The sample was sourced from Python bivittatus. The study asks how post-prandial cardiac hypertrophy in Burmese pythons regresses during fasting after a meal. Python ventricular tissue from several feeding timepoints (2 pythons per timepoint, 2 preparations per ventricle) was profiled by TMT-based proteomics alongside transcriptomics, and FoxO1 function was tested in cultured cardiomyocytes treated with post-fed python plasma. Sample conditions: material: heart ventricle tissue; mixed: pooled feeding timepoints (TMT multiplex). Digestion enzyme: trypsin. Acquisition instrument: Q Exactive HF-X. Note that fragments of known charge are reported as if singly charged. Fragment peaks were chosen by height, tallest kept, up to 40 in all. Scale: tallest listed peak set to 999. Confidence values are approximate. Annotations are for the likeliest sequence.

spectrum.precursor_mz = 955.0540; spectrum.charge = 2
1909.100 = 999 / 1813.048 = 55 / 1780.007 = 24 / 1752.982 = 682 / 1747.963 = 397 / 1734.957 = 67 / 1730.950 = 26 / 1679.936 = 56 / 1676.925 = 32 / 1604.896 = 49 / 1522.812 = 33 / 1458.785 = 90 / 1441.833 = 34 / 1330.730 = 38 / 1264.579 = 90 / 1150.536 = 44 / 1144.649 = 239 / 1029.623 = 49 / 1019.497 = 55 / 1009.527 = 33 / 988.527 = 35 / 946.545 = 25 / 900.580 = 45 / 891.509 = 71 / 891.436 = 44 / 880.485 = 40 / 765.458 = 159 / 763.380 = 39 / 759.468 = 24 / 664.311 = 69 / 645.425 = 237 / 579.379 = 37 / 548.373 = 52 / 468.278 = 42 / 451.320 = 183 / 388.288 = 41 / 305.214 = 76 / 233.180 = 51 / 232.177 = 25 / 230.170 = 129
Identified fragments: y1 = 451.320, y2 = 579.379, y3 = 765.458, y4 = 880.485, y5 = 1009.527, y6 = 1441.833, b1 = 468.278, b2 = 900.580, b3 = 1029.623, b4 = 1144.649, b5 = 1330.730, b6 = 1458.785, p-NH3^2 = 946.545, p = 1909.100, whole tag = 305.214
Proposed peptide: (tmtpro)-YK(tmtpro)EDWQK(tmtpro)
Chance of being right: 99%
Mods: a TMTpro tag on the N-terminus, a TMTpro tag on K2 and a TMTpro tag on K7
Elemental formula: C70[13C]21H140N14[15N]6O23
Matched intensity: 46%
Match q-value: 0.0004
Organism: Python bivittatus